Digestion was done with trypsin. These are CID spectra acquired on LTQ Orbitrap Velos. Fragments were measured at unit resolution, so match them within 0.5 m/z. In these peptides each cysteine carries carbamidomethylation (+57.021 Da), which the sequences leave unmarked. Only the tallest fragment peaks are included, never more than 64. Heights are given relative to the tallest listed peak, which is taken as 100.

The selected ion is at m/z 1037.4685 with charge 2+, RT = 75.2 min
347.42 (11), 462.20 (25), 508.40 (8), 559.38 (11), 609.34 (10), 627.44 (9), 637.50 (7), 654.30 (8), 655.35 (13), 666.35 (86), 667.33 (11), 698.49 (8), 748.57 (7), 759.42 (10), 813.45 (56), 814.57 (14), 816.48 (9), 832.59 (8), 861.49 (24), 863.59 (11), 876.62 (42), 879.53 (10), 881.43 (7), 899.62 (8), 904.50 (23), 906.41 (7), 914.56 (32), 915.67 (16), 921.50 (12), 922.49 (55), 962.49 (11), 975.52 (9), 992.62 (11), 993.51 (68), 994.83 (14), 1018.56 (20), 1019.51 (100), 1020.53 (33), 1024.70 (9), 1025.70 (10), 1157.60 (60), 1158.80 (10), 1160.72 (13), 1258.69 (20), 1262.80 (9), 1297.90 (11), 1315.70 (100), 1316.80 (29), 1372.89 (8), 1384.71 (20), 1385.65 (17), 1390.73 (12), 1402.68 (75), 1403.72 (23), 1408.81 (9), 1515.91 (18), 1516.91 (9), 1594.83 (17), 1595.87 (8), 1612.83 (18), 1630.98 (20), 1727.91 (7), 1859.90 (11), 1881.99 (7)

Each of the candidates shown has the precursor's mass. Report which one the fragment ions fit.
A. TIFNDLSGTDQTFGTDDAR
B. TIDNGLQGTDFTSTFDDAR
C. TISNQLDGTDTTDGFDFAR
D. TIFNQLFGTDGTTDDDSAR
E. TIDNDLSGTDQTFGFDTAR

E, that is, TIDNDLSGTDQTFGFDTAR.

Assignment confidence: 0.99
Assignments: 347.42 y3; 462.20 y4; 559.38 b5; 609.34 y5; 654.30 b6-18; 655.35 b6-17; 666.35 y6; 667.33 y6 13C; 759.42 b7; 813.45 y7; 814.57 y7 13C; 816.48 b8; 899.62 b9-18; 914.56 y8; 915.67 y8 13C; 921.50 y17-18(2+); 1157.60 y10; 1160.72 b11; 1258.69 y11; 1315.70 y12; 1316.80 y12 13C; 1384.71 y13-18; 1385.65 y13-18 13C; 1390.73 b13-18; 1402.68 y13; 1403.72 y13 13C; 1408.81 b13; 1515.91 y14; 1516.91 y14 13C; 1594.83 b15-18; 1595.87 b15-18 13C; 1612.83 b15; 1630.98 y15; 1859.90 y17; 1881.99 b18-18